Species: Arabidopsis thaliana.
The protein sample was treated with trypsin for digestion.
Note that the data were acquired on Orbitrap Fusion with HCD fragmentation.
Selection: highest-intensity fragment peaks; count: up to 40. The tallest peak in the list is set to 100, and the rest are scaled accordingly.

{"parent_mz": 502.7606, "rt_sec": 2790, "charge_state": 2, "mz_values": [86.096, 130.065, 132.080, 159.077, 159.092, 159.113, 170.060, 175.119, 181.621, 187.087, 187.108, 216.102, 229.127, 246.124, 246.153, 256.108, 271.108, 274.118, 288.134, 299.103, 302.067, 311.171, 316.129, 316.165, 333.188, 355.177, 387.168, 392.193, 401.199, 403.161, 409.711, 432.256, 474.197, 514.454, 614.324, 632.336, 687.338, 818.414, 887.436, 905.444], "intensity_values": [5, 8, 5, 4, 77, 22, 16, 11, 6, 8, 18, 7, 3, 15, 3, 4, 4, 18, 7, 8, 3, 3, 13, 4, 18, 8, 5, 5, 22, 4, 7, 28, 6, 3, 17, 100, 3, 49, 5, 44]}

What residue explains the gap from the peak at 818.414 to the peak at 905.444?
The two peaks differ by 87.030; this matches serine (S), residue mass 87.032.

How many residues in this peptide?
9 amino acid residues.

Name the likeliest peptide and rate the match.
VSWEAVSAR (99%)

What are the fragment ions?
{"632.336": "y6", "159.092": "Imm-W", "818.414": "y7", "905.444": "y8", "432.256": "y4", "401.199": "y7-NH3++", "159.113": "a2", "333.188": "y3", "187.108": "b2", "274.118": "int SW", "614.324": "y6-H2O", "246.124": "int SW-CO", "316.129": "int WE", "175.119": "y1", "355.177": "b3-H2O", "409.711": "y7++", "288.134": "int WE-CO", "474.197": "int SWEA", "387.168": "int WEA", "887.436": "y8-H2O", "256.108": "int SW-H2O", "403.161": "int SWE", "159.077": "int SA", "316.165": "y3-NH3", "246.153": "y2", "229.127": "y2-NH3"}

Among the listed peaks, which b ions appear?
b2.

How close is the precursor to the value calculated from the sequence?
Taking 502.7616 as the calculated m/z, the error equals -2.0 ppm.

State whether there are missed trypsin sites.
No site was missed.